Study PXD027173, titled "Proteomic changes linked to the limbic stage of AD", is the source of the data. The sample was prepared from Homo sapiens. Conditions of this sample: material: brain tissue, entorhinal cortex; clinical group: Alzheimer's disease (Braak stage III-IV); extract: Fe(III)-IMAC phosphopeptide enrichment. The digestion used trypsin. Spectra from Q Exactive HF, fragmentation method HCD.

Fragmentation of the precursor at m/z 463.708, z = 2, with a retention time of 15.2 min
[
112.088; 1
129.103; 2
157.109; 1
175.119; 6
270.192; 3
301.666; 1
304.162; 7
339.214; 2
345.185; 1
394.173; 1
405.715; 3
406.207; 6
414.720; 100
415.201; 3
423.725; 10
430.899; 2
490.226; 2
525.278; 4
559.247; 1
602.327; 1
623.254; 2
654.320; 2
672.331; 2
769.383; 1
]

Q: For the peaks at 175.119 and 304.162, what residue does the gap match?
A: The two peaks differ by 129.043; this matches glutamate (E), residue mass 129.043.

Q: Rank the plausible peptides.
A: RLS[+79.9663]GEER (confident, 99%)

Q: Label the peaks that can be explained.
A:
- Imm-R-NH3, 112.088
- y1-H2O, 157.109
- y1, 175.119
- b2, 270.192
- y2, 304.162
- b3-H3PO4, 339.214
- precursor-H3PO4²⁺, 414.720
- y4, 490.226
- b5-H3PO4, 525.278
- y5-H3PO4, 559.247
- b5, 623.254
- b6-H3PO4, 654.320
- y6-H3PO4, 672.331

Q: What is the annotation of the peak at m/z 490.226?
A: m/z 490.226 = y4; the last 4 residues (GEER), charge 1+.

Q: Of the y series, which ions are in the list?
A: y1, y2 and y4.